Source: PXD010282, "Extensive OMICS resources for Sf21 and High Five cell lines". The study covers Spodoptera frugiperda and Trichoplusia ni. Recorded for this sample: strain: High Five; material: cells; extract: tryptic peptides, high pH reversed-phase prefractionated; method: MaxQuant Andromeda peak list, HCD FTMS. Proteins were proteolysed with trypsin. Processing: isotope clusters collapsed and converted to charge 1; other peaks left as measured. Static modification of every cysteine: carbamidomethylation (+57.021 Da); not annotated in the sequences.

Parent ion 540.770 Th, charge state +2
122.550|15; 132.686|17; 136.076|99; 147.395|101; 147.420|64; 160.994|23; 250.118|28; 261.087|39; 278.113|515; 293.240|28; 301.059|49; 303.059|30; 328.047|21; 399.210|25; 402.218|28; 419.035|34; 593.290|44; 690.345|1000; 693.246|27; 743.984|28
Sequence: YNIPGHSHR
Posterior probability: 99%
Modifications: none
Formula: C47H69N17O13
Calculated mass: 1079.5261 Da
Intensity explained: 80%
Bonds covered: 4 of 8
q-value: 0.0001
Protein match: Fatty acid synthase (LOC113498344, A0A7E5W0P0)
Measured neutral mass: 1079.525 Da
Assigned peaks: y3 399.21, y5 593.29, y6 690.35, y7++ 402.22, b2 278.11, b2-NH3 261.09, a2 250.12, Y immonium 136.08